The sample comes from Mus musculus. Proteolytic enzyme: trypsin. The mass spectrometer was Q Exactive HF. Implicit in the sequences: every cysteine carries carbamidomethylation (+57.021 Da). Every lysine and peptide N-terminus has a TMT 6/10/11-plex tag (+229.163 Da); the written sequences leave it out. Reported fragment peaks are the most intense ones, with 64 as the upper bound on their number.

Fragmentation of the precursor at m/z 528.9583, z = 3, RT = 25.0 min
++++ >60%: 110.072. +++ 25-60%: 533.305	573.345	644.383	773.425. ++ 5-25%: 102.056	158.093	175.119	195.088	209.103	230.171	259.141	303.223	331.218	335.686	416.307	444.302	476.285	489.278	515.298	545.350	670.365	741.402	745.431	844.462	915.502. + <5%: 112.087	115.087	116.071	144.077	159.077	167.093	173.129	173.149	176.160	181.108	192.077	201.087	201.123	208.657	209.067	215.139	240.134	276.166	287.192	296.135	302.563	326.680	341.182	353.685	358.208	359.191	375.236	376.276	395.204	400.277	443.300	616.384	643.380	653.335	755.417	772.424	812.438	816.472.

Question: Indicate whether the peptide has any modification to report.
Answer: No, none to report.

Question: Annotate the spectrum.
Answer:
| m/z | ion |
|---|---|
| 102.06 | imm E |
| 110.07 | imm H |
| 112.09 | imm R-NH3 |
| 158.09 | y1-NH3 |
| 159.08 | int GT |
| 167.09 | int HG-CO |
| 173.13 | int TV-CO |
| 175.12 | y1 |
| 181.11 | int AH-CO |
| 195.09 | int HG |
| 201.09 | int EA |
| 201.12 | int TV |
| 209.10 | int AH |
| 230.17 | intact tag |
| 259.14 | y2-NH3 |
| 276.17 | y2 |
| 296.14 | int HGT |
| 303.22 | a1 |
| 326.68 | y6-H2O^2 |
| 331.22 | b1 |
| 335.69 | y6^2 |
| 358.21 | y3-NH3 |
| 359.19 | int GTVT |
| 375.24 | y3 |
| 395.20 | int HGTV |
| 416.31 | a2 |
| 444.30 | b2 |
| 476.29 | y4 |
| 515.30 | y5-H2O |
| 533.31 | y5 |
| 545.35 | a3 |
| 573.35 | b3 |
| 616.38 | a4 |
| 644.38 | b4 |
| 653.34 | y6-NH3 |
| 670.37 | y6 |
| 741.40 | y7 |
| 745.43 | a5 |
| 755.42 | b5-H2O |
| 773.43 | b5 |
| 812.44 | y8 |
| 816.47 | a6 |
| 844.46 | b6 |
| 915.50 | b7 |

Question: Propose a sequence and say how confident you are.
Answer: TIEAEAAHGTVTR
Chance of being right: 0.99

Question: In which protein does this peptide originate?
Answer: Isocitrate dehydrogenase [NADP], mitochondrial (Idh2, P54071), residues 341 to 353.